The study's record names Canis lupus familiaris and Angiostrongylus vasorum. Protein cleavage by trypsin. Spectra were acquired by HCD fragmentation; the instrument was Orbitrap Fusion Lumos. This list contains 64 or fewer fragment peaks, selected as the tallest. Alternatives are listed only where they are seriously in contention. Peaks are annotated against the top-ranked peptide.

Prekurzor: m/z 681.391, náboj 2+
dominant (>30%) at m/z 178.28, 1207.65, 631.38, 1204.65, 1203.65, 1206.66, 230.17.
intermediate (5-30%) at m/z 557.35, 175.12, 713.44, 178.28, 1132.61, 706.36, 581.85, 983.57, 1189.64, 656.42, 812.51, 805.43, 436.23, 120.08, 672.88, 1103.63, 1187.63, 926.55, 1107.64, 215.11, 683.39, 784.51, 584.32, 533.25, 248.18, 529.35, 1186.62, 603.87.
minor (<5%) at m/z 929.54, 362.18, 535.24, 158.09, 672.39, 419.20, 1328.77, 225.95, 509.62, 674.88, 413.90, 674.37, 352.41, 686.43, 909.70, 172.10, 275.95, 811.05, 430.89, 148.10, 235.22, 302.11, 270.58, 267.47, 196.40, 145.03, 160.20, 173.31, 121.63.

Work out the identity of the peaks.
120.08 Imm-F; 158.09 y1-NH3; 175.12 y1; 215.11 y2-NH3; 230.17 whole tag; 362.18 y3-NH3; 419.20 y4-NH3; 436.23 y4; 529.35 a2; 533.25 y5-NH3; 557.35 b2; 656.42 b3; 672.39 parent-H2O++; 672.88 parent-NH3++; 706.36 y7; 713.44 b4; 784.51 a5; 805.43 y8; 812.51 b5; 926.55 b6; 983.57 b7

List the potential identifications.
1. (tmt)-VK(succ)VGVNGFGR: 90%

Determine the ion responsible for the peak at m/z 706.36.
Ion: y7. m/z: 706.36. Corresponds to the last 7 residues (GVNGFGR), charge 1+.